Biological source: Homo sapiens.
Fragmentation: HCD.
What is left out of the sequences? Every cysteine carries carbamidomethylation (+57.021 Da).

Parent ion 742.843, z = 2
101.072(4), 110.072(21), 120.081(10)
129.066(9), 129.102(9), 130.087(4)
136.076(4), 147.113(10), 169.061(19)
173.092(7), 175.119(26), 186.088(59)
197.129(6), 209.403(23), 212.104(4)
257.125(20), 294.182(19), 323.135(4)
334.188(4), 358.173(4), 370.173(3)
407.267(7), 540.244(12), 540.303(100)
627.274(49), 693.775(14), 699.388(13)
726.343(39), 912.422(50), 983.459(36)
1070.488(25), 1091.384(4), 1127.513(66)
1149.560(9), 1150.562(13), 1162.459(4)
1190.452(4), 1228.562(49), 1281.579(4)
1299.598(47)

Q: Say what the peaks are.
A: y(1) +R (175.12), y(4) +SYD (540.24), y(5) +S (627.27), y(6) +V (726.34), y(7) +W (912.42), y(8) +A (983.46), y(9) +S (1070.49), y(10) +G (1127.51), y(11) +T (1228.56), y(12) +A (1299.60), b(2) +GQ (186.09), b(3) +A (257.13), b(4) +T (358.17), y(12)-H2O (1281.58), b(2)-NH3 (169.06), int AT (173.09), Q immonium (101.07), Y immonium (136.08)

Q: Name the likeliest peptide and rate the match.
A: GQATGSAWVSSYDR
Conf.: high, 99%
Alternative assignments: none

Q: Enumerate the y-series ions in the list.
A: y1, y4, y5, y6, y7, y8, y9, y10, y11 and y12.